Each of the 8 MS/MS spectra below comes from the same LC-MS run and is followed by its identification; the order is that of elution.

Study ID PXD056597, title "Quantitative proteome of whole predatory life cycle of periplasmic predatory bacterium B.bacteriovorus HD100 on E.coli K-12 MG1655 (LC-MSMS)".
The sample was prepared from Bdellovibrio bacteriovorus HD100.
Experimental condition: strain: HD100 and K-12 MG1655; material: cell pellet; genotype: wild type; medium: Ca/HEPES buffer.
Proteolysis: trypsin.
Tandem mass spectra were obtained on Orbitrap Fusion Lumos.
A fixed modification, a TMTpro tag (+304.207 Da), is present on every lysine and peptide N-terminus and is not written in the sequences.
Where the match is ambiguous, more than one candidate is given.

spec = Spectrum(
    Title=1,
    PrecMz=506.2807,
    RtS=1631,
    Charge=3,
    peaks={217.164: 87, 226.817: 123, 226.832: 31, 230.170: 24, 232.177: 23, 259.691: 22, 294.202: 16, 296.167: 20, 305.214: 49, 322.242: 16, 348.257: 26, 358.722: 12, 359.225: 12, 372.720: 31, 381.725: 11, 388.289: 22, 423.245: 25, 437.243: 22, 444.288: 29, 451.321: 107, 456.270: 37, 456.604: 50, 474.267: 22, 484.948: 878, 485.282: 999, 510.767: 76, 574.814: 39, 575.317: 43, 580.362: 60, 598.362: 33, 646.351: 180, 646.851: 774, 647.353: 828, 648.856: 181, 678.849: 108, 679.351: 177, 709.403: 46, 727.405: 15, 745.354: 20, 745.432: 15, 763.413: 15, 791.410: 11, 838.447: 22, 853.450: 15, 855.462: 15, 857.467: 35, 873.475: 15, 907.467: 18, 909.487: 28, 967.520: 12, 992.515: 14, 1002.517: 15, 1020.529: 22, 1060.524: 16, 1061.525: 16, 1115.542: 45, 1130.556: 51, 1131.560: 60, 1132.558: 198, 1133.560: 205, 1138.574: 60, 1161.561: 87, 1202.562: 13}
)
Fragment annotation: 296.167: b2-NH3++, 305.214: cleaved tag, 451.321: y1, 484.948: prec-CH4SO+++, 485.282: prec-CH4SO+++ isotope, 580.362: y2, 709.403: y3, 791.410: b4-NH3, 838.447: y4, 873.475: b5-CH4SO, 909.487: y5, 992.515: y6-CH4SO, 1002.517: b6-CH4SO
Leading candidate: RM[Oxidation]AEEEK
Probability correct: 0.90
Alternative assignments: -
Elemental formula: C51[13C]14H111N13[15N]4O21S | Calculated mass: 1515.8212 Da | Protein: Co-chaperonin GroES (groES, Q6MRI2) | Protein's organism: Bdellovibrio bacteriovorus

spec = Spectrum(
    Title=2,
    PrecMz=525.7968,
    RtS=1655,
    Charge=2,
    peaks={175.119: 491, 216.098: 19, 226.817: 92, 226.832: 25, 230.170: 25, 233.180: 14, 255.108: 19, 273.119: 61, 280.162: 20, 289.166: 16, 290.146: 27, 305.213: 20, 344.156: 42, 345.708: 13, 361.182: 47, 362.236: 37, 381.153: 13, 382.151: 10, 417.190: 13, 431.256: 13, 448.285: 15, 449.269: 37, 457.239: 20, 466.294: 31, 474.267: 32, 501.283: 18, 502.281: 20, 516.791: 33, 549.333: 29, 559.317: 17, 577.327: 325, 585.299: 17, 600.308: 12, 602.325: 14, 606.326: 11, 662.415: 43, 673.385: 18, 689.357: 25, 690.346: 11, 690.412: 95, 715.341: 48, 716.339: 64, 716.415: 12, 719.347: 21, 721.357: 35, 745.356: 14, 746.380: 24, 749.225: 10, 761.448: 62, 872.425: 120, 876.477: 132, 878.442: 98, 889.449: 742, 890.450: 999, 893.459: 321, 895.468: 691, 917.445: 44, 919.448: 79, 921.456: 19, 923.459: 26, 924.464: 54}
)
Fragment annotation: 175.119: y1, 273.119: y2-NH3, 290.146: y2, 305.213: cleaved tag, 344.156: y3-NH3, 361.182: y3, 362.236: b1, 431.256: b2-H2O, 449.269: b2, 457.239: y4-NH3, 474.267: y4, 516.791: prec-H2O++, 549.333: a3, 559.317: b3-H2O, 577.327: b3, 585.299: y5-NH3, 602.325: y5, 662.415: a4, 673.385: b4-NH3, 689.357: y6, 690.412: b4, 761.448: b5, 876.477: b6
Leading candidate: GSQIADR
Probability correct: 0.99
Alternative assignments: -
Elemental formula: C37[13C]7H76N12[15N]2O15 | Calculated mass: 1049.5790 Da | Protein: Methyl accepting chemotaxis protein (Bd1872, Q6MLY1) | Protein's organism: Bdellovibrio bacteriovorus

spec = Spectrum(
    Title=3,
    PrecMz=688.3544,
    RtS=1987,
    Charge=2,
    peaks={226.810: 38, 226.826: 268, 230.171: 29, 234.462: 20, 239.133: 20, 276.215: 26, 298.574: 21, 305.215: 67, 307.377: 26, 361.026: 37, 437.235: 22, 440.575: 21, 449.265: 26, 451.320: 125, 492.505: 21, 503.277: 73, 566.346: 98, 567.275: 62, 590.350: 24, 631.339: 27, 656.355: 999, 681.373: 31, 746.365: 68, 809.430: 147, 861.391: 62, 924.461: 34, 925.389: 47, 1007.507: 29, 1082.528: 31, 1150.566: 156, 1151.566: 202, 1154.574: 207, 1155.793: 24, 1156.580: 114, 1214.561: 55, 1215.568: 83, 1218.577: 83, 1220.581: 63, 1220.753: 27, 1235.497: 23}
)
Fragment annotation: 305.215: cleaved tag, 451.320: y1, 503.277: b2-CH4SO, 566.346: y2, 567.275: b2, 631.339: b4-CH4SO, 656.355: prec-CH4SO++, 681.373: y3, 746.365: b5-CH4SO, 809.430: y5, 861.391: b6-CH4SO, 924.461: y6, 925.389: b6
Leading candidate: M[Oxidation]DGADDK
Probability correct: 0.99
Alternative assignments: -
Elemental formula: C44[13C]14H96N10[15N]4O21S | Calculated mass: 1374.6946 Da | Protein: Outer membrane protein beta-barrel domain-containing protein (Bd3340, Q6MI35) | Protein's organism: Bdellovibrio bacteriovorus

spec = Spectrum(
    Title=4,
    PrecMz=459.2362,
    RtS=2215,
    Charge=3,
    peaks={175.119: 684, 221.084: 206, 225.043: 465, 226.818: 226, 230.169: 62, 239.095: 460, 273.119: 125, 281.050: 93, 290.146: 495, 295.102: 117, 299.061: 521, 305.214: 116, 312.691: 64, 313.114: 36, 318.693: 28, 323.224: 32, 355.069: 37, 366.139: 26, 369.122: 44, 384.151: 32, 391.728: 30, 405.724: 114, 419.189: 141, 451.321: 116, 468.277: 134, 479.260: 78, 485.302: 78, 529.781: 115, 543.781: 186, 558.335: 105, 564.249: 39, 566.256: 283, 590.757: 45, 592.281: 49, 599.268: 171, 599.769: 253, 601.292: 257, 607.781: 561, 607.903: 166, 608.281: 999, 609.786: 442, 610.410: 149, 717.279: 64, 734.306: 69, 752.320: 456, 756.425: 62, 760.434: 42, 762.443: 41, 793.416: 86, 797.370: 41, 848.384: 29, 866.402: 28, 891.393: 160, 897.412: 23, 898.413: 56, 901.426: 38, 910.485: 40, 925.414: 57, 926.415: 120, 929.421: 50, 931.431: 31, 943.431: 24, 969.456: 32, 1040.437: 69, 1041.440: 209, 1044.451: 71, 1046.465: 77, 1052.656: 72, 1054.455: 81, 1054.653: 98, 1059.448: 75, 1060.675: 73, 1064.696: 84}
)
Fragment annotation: 175.119: y1, 273.119: y2-NH3, 290.146: y2, 305.214: cleaved tag, 312.691: b2++, 405.724: b4++, 419.189: y3, 468.277: b1, 479.260: b5++, 543.781: b6++, 566.256: y4, 592.281: b7-H2O++, 601.292: b7++, 734.306: y6-H2O, 752.320: y6, 793.416: b4-NH3, 891.393: y7-NH3
Leading candidate: YRGEFEDR
Probability correct: 0.99
Alternative assignments: -
Elemental formula: C54[13C]7H91N15[15N]2O19 | Calculated mass: 1374.6853 Da | Protein: Chaperone protein ClpB (clpB, Q6MIV0) | Protein's organism: Bdellovibrio bacteriovorus

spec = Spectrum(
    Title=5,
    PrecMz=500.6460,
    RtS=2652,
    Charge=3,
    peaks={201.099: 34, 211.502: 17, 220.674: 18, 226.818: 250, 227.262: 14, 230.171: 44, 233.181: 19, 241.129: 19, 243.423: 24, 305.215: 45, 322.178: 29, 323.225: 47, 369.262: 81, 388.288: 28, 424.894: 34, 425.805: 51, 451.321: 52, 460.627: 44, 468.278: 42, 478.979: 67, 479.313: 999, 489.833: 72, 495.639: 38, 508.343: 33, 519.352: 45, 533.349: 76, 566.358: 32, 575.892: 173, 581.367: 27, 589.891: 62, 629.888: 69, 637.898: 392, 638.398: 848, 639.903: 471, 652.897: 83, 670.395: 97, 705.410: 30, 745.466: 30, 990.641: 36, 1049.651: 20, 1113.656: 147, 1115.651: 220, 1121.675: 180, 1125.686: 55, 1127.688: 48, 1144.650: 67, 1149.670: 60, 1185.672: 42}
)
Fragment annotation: 305.215: cleaved tag, 369.262: b1++, 425.805: b2++, 479.313: prec-CH4SO+++, 489.833: b3++, 533.349: b4++, 589.891: b5++
Leading candidate: KLQSIM[Oxidation]R
Probability correct: 0.90
Alternative assignments: -
Elemental formula: C53[13C]14H120N14[15N]4O17S | Calculated mass: 1498.9151 Da | Protein: Chaperone protein HtpG (htpG, P61184) | Protein's organism: Bdellovibrio bacteriovorus

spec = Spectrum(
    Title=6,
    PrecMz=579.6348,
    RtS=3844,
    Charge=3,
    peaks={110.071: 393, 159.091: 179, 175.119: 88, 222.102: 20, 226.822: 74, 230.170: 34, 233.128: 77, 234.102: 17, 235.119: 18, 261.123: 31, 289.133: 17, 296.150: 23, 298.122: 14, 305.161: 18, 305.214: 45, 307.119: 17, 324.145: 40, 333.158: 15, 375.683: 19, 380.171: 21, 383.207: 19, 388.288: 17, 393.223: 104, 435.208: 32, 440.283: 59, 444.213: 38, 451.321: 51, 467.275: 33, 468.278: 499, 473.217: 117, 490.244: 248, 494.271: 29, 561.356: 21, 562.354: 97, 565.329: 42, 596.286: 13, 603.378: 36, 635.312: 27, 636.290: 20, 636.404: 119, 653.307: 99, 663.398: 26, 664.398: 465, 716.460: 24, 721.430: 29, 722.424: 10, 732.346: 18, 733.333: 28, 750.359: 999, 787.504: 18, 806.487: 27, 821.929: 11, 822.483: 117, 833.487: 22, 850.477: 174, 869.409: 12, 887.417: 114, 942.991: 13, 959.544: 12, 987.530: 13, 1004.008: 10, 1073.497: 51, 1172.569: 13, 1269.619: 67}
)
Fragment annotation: 110.071: H immonium, 159.091: W immonium, 175.119: y1, 233.128: internal-PY-CO, 235.119: internal-HP, 261.123: internal-PY, 289.133: y2-NH3, 296.150: internal-WH-CO, 305.214: cleaved tag, 324.145: internal-WH, 375.683: y6++, 383.207: internal-PVW, 435.208: y7-H2O++, 440.283: a1, 444.213: y7++, 468.278: b1, 473.217: y4-NH3, 490.244: y4, 494.271: b5++, 565.329: b2, 635.312: y10++, 636.404: a3, 653.307: y5, 664.398: b3, 732.346: y6-H2O, 733.333: y6-NH3, 750.359: y6, 822.483: a4, 850.477: b4, 869.409: y7-H2O, 887.417: y7, 959.544: a5, 987.530: b5, 1073.497: y8, 1172.569: y9, 1269.619: y10
Leading candidate: YPVWHPYPSMR
Probability correct: 0.99
Alternative assignments: -
Elemental formula: C77[13C]7H118N18[15N]2O18S | Calculated mass: 1735.8829 Da | Protein: Uncharacterized protein (Bd2726, Q6MJP4) | Protein's organism: Bdellovibrio bacteriovorus

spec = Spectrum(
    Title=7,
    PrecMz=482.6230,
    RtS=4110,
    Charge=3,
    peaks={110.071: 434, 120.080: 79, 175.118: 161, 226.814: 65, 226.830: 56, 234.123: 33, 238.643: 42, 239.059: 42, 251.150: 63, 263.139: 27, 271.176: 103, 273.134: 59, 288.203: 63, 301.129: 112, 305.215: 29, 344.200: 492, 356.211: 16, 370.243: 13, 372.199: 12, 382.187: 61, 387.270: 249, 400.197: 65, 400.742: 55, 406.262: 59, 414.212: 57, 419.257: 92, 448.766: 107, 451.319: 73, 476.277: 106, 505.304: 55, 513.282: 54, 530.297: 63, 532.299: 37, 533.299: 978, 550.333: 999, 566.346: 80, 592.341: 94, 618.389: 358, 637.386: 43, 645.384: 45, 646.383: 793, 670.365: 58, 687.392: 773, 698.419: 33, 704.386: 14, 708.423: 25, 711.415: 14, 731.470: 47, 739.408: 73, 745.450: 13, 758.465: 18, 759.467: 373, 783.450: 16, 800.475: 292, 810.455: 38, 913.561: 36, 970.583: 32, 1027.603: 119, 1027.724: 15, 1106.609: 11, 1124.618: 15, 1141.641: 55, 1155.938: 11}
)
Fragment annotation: 110.071: H immonium, 175.118: y1, 251.150: internal-LH, 263.139: internal-YV, 271.176: y2-NH3, 273.134: internal-HY-CO, 288.203: y2, 301.129: internal-HY, 305.215: cleaved tag, 344.200: y5++, 370.243: y3-NH3, 387.270: y3, 400.197: internal-HYV, 400.742: y6++, 414.212: internal-LHY, 419.257: b1, 448.766: b6++, 476.277: b2, 505.304: a3, 513.282: internal-LHYV, 530.297: b7++, 533.299: b3, 550.333: y4, 618.389: a4, 646.383: b4, 670.365: y5-NH3, 687.392: y5, 731.470: a5, 759.467: b5, 783.450: y6-NH3, 800.475: y6, 913.561: y7, 970.583: y8, 1027.603: y9, 1141.641: b8-NH3
Leading candidate: NGGILHYVLR
Probability correct: 0.99
Alternative assignments: -
Elemental formula: C60[13C]7H109N17[15N]2O16 | Calculated mass: 1444.8475 Da | Protein: Aconitate hydratase (acnA, Q6MIH9) | Protein's organism: Bdellovibrio bacteriovorus

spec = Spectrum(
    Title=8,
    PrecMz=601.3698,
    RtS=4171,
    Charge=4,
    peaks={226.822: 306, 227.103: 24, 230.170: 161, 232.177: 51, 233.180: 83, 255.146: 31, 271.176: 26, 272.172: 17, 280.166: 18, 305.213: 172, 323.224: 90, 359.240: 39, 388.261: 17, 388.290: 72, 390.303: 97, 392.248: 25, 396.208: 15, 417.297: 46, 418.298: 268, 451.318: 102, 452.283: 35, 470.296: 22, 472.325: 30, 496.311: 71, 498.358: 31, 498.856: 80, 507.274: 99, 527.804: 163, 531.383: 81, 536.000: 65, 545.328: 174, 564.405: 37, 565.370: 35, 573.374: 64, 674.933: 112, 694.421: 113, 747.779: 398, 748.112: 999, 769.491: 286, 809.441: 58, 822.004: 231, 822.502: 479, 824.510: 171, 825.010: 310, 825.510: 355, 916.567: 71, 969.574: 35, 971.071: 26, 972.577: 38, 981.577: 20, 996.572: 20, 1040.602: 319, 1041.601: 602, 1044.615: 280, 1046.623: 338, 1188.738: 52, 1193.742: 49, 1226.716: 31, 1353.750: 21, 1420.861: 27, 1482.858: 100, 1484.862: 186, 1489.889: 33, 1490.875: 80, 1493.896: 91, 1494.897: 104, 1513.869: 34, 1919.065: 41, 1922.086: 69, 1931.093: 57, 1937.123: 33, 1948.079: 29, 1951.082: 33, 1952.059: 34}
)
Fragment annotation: 271.176: y2-NH3, 305.213: cleaved tag, 359.240: y3, 392.248: b1, 470.296: b3++, 472.325: y4, 496.311: b5+++, 507.274: b2, 527.804: b4++, 545.328: b6+++, 573.374: y5, 674.933: y9++, 769.491: y7, 916.567: y8
Leading candidate: SDKDKFPVTLAIR
Probability correct: 0.90
Alternative assignments: -
Elemental formula: C91[13C]21H187N21[15N]6O29 | Calculated mass: 2401.4515 Da | Protein: Cys-tRNA(Pro)/Cys-tRNA(Cys) deacylase (Bd2844, Q6MJD5) | Protein's organism: Bdellovibrio bacteriovorus